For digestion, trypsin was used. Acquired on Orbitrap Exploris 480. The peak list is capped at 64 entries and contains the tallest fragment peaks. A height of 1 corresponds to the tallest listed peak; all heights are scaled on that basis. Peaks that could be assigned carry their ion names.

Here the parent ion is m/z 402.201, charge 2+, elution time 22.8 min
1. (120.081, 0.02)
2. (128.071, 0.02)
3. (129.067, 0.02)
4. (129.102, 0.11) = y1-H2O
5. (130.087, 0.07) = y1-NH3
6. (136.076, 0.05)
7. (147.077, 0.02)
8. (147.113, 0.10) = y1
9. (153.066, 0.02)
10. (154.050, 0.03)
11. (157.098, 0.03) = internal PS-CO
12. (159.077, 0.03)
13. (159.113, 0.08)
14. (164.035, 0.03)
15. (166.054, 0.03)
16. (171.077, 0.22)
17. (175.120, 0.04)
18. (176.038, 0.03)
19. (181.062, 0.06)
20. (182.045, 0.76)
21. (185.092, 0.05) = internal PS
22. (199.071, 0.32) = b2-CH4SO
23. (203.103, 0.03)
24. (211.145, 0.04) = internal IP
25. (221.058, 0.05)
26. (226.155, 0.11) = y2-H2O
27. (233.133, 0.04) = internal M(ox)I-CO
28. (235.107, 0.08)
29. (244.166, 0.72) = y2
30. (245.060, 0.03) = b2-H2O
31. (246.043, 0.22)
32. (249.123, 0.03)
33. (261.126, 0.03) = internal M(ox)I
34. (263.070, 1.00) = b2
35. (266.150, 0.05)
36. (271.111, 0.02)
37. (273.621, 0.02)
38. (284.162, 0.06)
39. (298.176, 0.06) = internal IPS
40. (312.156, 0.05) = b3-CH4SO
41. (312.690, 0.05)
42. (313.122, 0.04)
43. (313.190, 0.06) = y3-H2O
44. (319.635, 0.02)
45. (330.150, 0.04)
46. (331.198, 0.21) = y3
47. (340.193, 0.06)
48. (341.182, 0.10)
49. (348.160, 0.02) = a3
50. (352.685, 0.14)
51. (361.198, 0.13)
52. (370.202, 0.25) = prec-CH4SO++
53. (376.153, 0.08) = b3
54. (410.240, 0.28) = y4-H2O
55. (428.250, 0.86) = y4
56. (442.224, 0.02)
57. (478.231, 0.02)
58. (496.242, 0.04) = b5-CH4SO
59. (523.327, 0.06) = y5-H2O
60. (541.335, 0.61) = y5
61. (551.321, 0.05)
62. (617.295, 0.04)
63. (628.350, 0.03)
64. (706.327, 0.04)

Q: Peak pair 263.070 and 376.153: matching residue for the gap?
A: The step is 113.083; leucine or isoleucine (L/I) has residue mass 113.084 and matches it.

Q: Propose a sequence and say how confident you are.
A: DM(ox)IPSPK
How sure: 99%

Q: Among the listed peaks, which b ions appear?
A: b2 and b3.

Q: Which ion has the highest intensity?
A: The peak at m/z 263.070 is assigned to b2, which represents the first 2 residues (DM), charge 1+.

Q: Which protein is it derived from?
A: 2,3-bisphosphoglycerate-independent phosphoglycerate mutase (AO090005001300, Q2UQD0, Aspergillus oryzae), residues 363 to 369.